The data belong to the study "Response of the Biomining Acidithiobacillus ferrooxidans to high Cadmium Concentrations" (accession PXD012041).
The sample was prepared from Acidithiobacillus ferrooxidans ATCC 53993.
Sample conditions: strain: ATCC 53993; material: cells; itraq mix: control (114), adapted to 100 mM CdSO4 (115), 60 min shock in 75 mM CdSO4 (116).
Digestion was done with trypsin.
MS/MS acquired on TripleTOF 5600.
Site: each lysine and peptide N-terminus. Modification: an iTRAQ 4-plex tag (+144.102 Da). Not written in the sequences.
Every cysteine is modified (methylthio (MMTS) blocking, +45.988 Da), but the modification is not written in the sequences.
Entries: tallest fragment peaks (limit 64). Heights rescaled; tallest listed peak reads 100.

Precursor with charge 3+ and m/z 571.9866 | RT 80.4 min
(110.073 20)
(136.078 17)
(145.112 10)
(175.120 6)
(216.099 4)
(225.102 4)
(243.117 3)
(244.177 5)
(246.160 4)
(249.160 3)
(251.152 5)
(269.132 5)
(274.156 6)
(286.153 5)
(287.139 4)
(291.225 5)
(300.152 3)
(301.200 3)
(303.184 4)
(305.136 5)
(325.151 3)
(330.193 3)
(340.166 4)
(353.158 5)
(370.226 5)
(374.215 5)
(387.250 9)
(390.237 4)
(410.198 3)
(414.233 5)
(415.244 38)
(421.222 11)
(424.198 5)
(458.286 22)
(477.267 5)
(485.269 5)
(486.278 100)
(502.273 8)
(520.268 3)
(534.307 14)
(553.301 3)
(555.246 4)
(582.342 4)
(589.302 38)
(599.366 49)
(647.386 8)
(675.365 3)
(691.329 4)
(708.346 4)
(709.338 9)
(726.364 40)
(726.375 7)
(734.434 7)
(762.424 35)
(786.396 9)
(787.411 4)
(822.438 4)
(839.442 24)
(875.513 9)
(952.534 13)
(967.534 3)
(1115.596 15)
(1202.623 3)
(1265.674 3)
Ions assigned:
ion	m/z
y1	175.120
y3	374.215
y4	502.273
y5	589.302
y6	726.364
y7	839.442
y8	952.534
y9	1115.596
b1	244.177
b2	301.200
b3	415.244
b4	486.278
b5	599.366
b6	762.424
b7	875.513
y2-NH3	286.153
y6-H2O	708.346
y6-NH3	709.338
y7-NH3	822.438
b5-NH3	582.342
a3	387.250
a4	458.286
a6	734.434
internal SQ	216.099
internal LH	251.152
internal HSQ	353.158
internal IYI	390.237
imm. H	110.073
imm. Y	136.078
Top hit: VGNAIYILHSQAQR - 99%
Mods: only the fixed ones | Formula: C73[13C]3H124N23[15N]O21 | Error: -3.7 ppm | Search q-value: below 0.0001 | Precursor neutral mass: 1712.938 Da | Residues the ladder does not order: A12-Q13